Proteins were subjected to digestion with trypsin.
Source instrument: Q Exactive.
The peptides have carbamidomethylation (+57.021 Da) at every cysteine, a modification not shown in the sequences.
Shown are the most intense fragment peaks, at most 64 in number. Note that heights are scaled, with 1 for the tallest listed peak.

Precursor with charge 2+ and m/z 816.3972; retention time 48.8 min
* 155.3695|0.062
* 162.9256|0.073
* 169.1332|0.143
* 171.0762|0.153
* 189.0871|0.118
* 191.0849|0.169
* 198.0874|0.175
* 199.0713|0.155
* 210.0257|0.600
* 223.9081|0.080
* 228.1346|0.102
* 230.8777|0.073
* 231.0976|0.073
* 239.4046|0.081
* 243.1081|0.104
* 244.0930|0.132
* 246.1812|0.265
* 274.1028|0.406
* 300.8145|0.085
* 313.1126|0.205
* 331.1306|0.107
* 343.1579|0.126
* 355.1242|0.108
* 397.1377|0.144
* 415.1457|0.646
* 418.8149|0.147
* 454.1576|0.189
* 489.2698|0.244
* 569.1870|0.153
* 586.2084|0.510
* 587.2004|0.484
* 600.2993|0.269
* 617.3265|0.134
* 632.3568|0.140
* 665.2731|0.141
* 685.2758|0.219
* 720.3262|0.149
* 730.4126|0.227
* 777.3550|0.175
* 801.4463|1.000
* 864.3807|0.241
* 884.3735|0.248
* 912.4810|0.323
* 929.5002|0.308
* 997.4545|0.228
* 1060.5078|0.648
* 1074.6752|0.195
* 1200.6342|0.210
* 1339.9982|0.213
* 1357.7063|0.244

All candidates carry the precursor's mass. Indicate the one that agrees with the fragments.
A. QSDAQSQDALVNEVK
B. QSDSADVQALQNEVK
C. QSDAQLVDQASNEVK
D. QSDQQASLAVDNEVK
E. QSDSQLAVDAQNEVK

Candidate B: QSDSADVQALQNEVK. Matches among the b and y ions: 3 for A, 7 for B, 3 for C, 3 for D and 4 for E.

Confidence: 99%
Assignments:
b2-H2O: 198.0874
b2-NH3: 199.0713
internal VQ: 228.1346
internal QN: 243.1081
internal NE: 244.0930
y2: 246.1812
internal DSA: 274.1028
b3-H2O: 313.1126
b3: 331.1306
y4: 489.2698
b6-H2O: 586.2084
b6-NH3: 587.2004
y5-NH3: 600.2993
y5: 617.3265
b7-H2O: 685.2758
y6: 730.4126
y7: 801.4463
b9-H2O: 884.3735
y8-NH3: 912.4810
y8: 929.5002
b10-H2O: 997.4545